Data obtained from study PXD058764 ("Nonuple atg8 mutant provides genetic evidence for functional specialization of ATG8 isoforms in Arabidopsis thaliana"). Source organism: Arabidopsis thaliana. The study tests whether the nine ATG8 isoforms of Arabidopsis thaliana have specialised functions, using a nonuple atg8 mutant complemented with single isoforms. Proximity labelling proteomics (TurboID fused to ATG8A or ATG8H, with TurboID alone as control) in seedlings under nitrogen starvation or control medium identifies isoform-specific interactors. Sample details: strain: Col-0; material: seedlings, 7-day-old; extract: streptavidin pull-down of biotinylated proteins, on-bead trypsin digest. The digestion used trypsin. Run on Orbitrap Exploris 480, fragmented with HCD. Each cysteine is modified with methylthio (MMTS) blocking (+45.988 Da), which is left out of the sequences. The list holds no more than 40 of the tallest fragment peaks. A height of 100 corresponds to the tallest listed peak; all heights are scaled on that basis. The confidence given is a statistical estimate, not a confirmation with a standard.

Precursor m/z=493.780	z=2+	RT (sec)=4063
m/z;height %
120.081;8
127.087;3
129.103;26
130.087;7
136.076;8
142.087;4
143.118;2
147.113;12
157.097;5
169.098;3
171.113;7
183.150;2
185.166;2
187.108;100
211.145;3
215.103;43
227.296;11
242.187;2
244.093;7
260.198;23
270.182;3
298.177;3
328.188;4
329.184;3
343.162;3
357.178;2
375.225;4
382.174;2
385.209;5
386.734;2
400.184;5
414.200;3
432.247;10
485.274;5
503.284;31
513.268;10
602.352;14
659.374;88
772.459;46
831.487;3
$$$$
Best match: DVIGVAGDLK
Chance of being right: 99%
PTMs: none
Formula: C43H75N11O15
Calculated monoisotopic mass: 985.5444 Da
Cleavages seen: 8 of 9
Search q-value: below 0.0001
Observed mass: 985.545 Da
Order taken from the database: D1-V2
Assigned peaks: 129.103: y1-H2O; 130.087: y1-NH3; 143.118: int. IG-CO; 147.113: y1; 157.097: int. GV; 171.113: int. IG; 187.108: a2; 215.103: b2; 242.187: y2-H2O; 244.093: int. AGD; 260.198: y2; 270.182: int. VIG; 328.188: b3; 343.162: int. VAGD; 357.178: int. AGDL; 375.225: y3; 385.209: b4; 386.734: y8²⁺; 432.247: y4; 503.284: y5; 602.352: y6; 659.374: y7; 772.459: y8